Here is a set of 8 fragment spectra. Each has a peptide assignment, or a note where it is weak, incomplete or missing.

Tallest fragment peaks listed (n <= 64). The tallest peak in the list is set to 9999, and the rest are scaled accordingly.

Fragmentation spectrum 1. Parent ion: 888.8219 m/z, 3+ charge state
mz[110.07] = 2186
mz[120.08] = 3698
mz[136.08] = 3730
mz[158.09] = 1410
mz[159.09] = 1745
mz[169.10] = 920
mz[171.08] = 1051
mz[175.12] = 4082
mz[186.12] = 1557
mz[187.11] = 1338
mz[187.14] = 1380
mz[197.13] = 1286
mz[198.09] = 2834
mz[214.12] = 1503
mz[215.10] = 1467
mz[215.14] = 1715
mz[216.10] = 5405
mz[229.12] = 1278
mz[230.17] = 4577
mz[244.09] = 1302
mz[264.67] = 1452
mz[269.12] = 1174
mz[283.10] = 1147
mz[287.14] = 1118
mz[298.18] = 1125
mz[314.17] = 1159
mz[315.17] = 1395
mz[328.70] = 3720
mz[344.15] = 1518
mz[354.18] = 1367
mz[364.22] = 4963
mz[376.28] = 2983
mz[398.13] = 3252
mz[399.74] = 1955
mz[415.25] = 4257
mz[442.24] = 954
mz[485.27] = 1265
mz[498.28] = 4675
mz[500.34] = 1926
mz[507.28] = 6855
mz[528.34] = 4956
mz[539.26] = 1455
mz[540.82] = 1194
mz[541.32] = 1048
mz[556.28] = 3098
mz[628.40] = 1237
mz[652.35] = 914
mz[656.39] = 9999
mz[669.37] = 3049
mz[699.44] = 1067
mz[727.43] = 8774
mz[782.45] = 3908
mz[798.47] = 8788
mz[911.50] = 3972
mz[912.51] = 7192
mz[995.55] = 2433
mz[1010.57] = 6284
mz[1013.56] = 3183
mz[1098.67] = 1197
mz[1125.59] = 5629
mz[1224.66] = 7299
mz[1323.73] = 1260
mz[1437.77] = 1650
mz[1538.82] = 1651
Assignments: y1 +R (175.12); y4 +D(-h2o)GI (442.24); y5 +N (556.28); y6 +I (669.37); y7 +L (782.45); y8 +E (911.50); y9 +V (1010.57); y10 +D (1125.59); y11 +V (1224.66); y12 +V (1323.73); y13 +N (1437.77); y14 +T (1538.82); b2 +(tmt)-GQ (415.25); b3 +I (528.34); b4 +Q (656.39); b5 +A (727.43); b6 +A (798.47); b7 +N (912.51); b8 +T (1013.56); y1-NH3 (158.09); y5-NH3 (539.26); y6-NH3 (652.35); b8-H2O (995.55); a3 (500.34); a4 (628.40); a5 (699.44); internal-NV-CO (186.12); internal-VD-CO (187.11); internal-TL-CO (187.14); internal-TL-H2O (197.13); internal-NT-H2O (198.09); internal-NV (214.12); internal-VD (215.10); internal-TL (215.14); internal-NT (216.10); internal-VE (229.12); internal-ANT-H2O (269.12); internal-ANT (287.14); internal-VVD (314.17); internal-TNV (315.17); internal-DVE (344.15); whole tag (230.17)
Proposed peptide: (tmt)-GQIQAANTLTNVVDVELIND(-h2o)GIR (85%); else something else (15%)

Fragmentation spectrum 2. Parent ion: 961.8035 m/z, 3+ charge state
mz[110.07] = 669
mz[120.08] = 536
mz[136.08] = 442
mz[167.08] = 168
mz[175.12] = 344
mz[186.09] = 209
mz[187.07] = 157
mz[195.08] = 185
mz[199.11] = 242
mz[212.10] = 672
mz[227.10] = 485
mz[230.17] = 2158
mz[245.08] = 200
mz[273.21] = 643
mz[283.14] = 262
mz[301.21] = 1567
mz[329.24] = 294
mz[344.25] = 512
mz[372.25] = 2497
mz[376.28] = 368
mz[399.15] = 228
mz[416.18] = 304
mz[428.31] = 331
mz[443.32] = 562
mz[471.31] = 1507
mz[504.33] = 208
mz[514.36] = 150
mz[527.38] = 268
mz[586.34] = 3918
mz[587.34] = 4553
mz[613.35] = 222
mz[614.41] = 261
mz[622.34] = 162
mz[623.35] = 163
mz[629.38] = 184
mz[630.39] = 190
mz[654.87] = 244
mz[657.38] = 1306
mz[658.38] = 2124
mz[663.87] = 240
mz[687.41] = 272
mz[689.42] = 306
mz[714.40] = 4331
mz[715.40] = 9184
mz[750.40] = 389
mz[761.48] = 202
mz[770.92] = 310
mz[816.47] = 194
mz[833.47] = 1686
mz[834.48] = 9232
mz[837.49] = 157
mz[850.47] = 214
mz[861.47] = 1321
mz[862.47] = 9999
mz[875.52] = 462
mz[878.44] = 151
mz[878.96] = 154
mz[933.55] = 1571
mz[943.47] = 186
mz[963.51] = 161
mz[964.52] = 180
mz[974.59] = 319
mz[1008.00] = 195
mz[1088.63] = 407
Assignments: y4 (416.18); b1 +(tmt)-V (329.24); b2 +V (428.31); b3 +V (527.38); b4 +S (614.41); b5 +F (761.48); b6 +N (875.52); b7 +V (974.59); b8 +N (1088.63); b9 2+ +H (613.35); b10 2+ +T (663.87); b12 2+ +VD (770.92); b14 2+ +SE (878.96); b15 2+ +E (943.47); b16 2+ +E (1008.00); y2-H2O (187.07); y4-NH3 (399.15); b10-H2O 2+ (654.87); imm. H (110.07); imm. F (120.08); whole tag (230.17)
Proposed peptide: (tmt)-VVVSFNVNHTVDSEEEPEINPNAD (90%)

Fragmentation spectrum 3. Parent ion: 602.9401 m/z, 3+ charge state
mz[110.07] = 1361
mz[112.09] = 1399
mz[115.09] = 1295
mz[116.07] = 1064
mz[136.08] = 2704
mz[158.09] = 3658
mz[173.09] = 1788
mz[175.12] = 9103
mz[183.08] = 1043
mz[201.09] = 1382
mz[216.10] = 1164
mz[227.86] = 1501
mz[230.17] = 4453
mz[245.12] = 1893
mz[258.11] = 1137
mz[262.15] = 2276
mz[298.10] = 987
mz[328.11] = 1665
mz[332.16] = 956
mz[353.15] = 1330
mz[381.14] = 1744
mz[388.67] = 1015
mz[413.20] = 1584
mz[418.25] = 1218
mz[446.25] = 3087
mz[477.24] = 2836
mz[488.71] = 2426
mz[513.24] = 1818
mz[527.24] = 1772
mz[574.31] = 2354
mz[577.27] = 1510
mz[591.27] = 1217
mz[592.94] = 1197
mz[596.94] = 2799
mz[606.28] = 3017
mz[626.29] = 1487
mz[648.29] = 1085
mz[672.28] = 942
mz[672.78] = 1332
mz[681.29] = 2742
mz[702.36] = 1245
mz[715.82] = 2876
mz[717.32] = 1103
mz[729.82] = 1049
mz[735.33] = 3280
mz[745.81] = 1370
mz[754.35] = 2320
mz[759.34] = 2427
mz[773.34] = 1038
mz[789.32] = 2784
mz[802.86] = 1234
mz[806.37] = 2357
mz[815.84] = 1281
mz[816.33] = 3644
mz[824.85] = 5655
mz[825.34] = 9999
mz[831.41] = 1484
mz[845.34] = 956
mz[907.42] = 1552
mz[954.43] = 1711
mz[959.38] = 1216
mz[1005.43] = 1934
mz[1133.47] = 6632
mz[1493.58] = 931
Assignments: y1 +R (175.12); y2 +S (262.15); y6 (626.29); y7 +Q (754.35); y9 2+ +AE(na) (488.71); y12 2+ +QQE (681.29); y13 2+ +E (745.81); b2 +(tmt)-SE (446.25); b3 +Q (574.31); b4 +Q (702.36); b5 +E (831.41); y1-NH3 (158.09); y2-NH3 (245.12); y3-NH3 (332.16); y9-NH3 (959.38); y12-H2O 2+ (672.28); y12-NH3 2+ (672.78); a2 (418.25); parent-H2O 3+ (596.94); imm. R-NH3 (112.09); imm. Y (136.08); whole tag (230.17)
Proposed peptide: (tmt)-SEQQEAEQGGYSSR, carrying a sodium ion in place of a proton (+21.982 Da) at an undetermined site (90%)

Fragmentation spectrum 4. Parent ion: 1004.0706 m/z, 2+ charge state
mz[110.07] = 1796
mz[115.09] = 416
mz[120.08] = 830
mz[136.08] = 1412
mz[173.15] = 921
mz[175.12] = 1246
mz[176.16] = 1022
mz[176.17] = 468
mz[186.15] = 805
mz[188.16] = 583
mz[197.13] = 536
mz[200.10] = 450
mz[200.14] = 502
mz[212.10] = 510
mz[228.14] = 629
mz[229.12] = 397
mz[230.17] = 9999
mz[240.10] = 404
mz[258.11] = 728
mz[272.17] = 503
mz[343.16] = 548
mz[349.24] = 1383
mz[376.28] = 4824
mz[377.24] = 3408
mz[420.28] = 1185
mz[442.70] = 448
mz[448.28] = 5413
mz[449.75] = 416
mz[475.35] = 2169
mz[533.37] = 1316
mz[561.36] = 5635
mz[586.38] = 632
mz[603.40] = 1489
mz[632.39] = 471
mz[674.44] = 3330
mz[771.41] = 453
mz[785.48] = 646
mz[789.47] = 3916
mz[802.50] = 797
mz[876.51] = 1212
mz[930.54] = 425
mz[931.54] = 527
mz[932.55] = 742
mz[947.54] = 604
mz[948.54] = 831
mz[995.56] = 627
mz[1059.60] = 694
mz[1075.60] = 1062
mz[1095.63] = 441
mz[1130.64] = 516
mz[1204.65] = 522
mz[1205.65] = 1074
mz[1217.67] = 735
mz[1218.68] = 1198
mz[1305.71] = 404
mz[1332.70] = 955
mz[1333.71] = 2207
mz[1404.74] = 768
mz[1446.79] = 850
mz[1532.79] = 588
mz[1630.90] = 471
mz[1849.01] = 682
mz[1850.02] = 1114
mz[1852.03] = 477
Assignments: y1 +K(tmt) (376.28); y2 +V (475.35); y3 +Q (603.40); y5 +QA (802.50); y6 +E (931.54); y7 +Q (1059.60); y8 +A (1130.64); y9 +S (1217.67); b1 +(tmt)-F (377.24); b2 +A (448.28); b3 +L (561.36); b4 +I (674.44); b5 +D (789.47); b6 +S (876.51); b7 +A (947.54); b8 +Q (1075.60); b9 +E (1204.65); b10 +Q (1332.70); y3-NH3 (586.38); y5-NH3 (785.48); a1 (349.24); a2 (420.28); a3 (533.37); internal-AQ (200.10); internal-QV-CO (200.14); internal-QV (228.14); internal-ID (229.12); internal-QE-H2O (240.10); internal-QE (258.11); imm. F (120.08); whole tag (230.17); y6 iso1 (932.55); b7 iso1 (948.54); b9 iso1 (1205.65); y9 iso1 (1218.68); b10 iso1 (1333.71)
Proposed peptide: (tmt)-FALIDSAQEQAQVK(tmt) picked at isotope +1 (99%)

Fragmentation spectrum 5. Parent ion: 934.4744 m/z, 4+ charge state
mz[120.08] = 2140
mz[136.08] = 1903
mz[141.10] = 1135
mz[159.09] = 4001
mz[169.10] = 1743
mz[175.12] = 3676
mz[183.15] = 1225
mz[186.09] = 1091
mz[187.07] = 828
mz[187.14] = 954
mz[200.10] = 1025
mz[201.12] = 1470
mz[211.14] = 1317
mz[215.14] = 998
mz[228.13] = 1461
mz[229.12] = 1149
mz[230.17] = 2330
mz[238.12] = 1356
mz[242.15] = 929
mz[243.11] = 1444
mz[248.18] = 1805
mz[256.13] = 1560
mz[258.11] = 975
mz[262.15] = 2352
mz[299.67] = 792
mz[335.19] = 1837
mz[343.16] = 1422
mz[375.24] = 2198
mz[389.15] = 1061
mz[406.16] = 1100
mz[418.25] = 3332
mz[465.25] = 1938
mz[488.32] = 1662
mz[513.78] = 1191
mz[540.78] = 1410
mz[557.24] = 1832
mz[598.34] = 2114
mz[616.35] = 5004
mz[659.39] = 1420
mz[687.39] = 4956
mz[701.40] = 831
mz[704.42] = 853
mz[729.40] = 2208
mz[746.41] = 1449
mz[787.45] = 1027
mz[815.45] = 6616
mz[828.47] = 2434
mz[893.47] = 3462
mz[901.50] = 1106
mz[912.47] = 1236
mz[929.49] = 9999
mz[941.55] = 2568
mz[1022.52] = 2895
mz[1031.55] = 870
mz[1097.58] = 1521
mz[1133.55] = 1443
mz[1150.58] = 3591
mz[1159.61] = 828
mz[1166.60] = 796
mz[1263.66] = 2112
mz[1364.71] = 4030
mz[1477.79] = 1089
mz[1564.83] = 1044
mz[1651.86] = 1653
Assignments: y1 +R (175.12); y2 +S (262.15); y3 +L (375.24); y4 +I (488.32); y6 +EE (746.41); y7 +F (893.47); y8 +E (1022.52); y9 +Q (1150.58); y10 +L (1263.66); y11 +T (1364.71); y12 +I (1477.79); y13 +S (1564.83); y14 +S (1651.86); b2 +(tmt)-ST (418.25); b4 +PT (616.35); b5 +A (687.39); b6 +Q (815.45); b7 +N (929.49); b9 +PA (1097.58); y9-NH3 (1133.55); b4-H2O (598.34); b7-NH3 (912.47); b10-H2O (1166.60); a5 (659.39); a6 (787.45); a7 (901.50); internal-PA-CO (141.10); internal-PA (169.10); internal-AN (186.09); internal-DA (187.07); internal-IT-CO (187.14); internal-AQ (200.10); internal-IS (201.12); internal-IT (215.14); internal-NL (228.13); internal-LD (229.12); internal-PAS-H2O (238.12); internal-LQ (242.15); internal-QN (243.11); internal-PAS (256.13); internal-QE (258.11); internal-NLD (343.16); internal-SWD (389.15); internal-EFE (406.16); internal-PASWD (557.24); imm. F (120.08); imm. W (159.09); whole tag (230.17)
Proposed peptide: (tmt)-STPTAQNPASWDAANLDISSITLQEFEEILSR picked at isotope +1 (98%)

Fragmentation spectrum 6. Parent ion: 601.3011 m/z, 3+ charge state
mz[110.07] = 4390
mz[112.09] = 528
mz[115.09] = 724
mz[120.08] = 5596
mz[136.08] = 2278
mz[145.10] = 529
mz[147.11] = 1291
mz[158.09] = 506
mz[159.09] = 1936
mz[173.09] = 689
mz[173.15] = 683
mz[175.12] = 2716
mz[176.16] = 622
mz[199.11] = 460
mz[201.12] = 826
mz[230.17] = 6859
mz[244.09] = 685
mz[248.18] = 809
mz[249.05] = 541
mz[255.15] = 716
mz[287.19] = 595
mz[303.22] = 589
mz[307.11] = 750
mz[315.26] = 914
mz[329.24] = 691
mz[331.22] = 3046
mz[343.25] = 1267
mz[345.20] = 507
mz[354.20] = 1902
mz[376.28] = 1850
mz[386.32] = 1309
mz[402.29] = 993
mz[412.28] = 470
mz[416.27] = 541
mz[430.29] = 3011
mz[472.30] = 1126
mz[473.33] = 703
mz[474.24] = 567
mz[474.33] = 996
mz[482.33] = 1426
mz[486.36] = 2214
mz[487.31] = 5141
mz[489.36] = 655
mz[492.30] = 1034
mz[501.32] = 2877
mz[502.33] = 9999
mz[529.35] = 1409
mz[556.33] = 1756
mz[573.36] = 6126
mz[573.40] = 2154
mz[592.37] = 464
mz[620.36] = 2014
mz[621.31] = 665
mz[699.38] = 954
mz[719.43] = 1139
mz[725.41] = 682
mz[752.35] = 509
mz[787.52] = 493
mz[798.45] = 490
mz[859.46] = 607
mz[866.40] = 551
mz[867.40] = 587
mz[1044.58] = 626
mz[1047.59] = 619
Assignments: y1 +R (175.12); y6 (699.38); y7 +V (798.45); b1 +(tmt)-D (345.20); b2 +E (474.24); b3 +F (621.31); b4 +M (752.35); b5 +N (866.40); y1-NH3 (158.09); y2-NH3 (255.15); imm. H (110.07); imm. R-NH3 (112.09); imm. F (120.08); whole tag (230.17); b5 iso1 (867.40)
Proposed peptide: (tmt)-DEFMNHVNELAPR picked at isotope +1 (85%); else something else (15%)

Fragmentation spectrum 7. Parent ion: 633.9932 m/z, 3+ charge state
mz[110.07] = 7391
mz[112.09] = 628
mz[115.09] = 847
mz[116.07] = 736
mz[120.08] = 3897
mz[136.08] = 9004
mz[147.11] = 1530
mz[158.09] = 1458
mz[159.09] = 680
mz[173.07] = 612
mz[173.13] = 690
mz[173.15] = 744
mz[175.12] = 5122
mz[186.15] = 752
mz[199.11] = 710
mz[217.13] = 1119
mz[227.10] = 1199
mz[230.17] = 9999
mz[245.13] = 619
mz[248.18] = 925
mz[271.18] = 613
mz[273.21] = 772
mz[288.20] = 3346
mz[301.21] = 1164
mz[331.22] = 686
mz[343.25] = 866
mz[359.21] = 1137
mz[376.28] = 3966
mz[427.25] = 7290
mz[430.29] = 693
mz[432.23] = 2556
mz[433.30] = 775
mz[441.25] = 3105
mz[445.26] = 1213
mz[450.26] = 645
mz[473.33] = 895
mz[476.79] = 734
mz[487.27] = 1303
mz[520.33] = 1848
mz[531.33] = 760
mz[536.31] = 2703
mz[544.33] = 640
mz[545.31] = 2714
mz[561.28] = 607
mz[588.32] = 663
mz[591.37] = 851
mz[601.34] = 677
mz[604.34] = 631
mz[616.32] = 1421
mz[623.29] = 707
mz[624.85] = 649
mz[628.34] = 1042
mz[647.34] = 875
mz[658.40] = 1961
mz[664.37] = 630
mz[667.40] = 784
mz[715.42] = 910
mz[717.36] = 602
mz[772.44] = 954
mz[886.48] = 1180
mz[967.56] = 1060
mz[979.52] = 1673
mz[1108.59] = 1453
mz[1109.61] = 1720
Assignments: y1 +K(tmt) (376.28); y2 +C(cam) (536.31); y3 +Q (664.37); b2 +(tmt)-SD (432.23); b3 +L (545.31); b4 +L (658.40); b5 +G (715.42); b6 +G (772.44); b7 +N (886.48); y3-NH3 (647.34); imm. Y (136.08); whole tag (230.17)
Proposed peptide: (tmt)-SDLLGGNYDAQC(cam)K(tmt) picked at isotope +1 (99%)

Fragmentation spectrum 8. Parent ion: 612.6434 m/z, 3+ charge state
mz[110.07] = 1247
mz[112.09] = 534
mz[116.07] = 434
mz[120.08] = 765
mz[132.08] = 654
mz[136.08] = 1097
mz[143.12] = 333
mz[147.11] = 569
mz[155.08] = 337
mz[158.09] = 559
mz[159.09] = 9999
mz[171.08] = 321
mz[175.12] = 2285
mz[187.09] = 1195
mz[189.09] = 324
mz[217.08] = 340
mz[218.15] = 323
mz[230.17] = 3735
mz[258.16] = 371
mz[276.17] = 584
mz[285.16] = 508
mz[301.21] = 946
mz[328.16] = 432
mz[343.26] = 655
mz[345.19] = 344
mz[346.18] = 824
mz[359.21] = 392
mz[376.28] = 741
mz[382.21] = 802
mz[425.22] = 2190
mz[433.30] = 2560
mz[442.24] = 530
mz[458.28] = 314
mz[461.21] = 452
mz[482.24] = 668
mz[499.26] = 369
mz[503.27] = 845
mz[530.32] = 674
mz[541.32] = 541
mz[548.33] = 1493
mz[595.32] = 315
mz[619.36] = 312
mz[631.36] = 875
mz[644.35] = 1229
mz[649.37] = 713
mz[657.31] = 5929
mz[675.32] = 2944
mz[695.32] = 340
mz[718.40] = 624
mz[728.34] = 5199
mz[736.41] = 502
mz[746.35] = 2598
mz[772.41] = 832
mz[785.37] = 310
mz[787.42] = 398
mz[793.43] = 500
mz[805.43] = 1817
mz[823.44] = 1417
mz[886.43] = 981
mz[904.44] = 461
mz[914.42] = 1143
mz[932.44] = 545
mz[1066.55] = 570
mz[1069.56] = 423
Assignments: y1 +K(tmt) (376.28); y2 +G (433.30); y3 +D (548.33); y4 +T (649.37); y5 +S (736.41); y6 +S (823.44); b1 +(tmt)-A (301.21); b5 (657.31); b6 +A (728.34); b7 +W (914.42); y3-H2O (530.32); y4-H2O (631.36); y5-H2O (718.40); y6-H2O (805.43); a7 (886.43); internal-ST-H2O (171.08); internal-ST (189.09); internal-TD (217.08); imm. W (159.09); whole tag (230.17)
Proposed peptide: (tmt)-ASN(-nh3)GDAWVSSTDGK(tmt) (70%); else something else (30%)

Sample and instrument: The sample derives from Drosophila melanogaster. Recorded for this sample: extract: iPOND streptavidin pull-down of EdU-labelled nascent chromatin; multiplexed conditions: EdU pulse and thymidine chase replicates. The protease here was trypsin. Fragmentation: HCD.